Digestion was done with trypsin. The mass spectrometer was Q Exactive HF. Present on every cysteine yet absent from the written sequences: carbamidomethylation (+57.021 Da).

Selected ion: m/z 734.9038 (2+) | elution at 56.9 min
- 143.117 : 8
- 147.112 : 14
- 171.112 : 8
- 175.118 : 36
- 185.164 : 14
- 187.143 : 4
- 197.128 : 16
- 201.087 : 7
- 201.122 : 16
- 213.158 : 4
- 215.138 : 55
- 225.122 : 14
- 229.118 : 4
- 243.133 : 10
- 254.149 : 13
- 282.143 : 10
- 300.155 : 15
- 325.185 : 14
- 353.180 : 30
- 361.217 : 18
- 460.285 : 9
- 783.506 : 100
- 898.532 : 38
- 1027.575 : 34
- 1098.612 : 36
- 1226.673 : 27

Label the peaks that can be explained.
ion	m/z
y1	175.12
y3	361.22
y4	460.29
y7	783.51
y8	898.53
y9	1027.58
y10	1098.61
y12	1226.67
b2	243.13
b3	300.16
b2-18	225.12
b3-18	282.14
b4-18	353.18
a2	215.14
internal LG-28	143.12
internal LG	171.11
internal LV-28	185.16
internal AE	201.09
internal LV	213.16

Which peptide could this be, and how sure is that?
1. ELGAAEDPLLVSVR (99%)

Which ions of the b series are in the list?
b2 and b3.

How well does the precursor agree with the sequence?
That is an error of -0.2 ppm, since the calculated m/z is 734.9039.

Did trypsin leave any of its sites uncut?
None.

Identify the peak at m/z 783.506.
m/z 783.506 is due to y7, that is, the last 7 residues (PLLVSVR), charge 1+.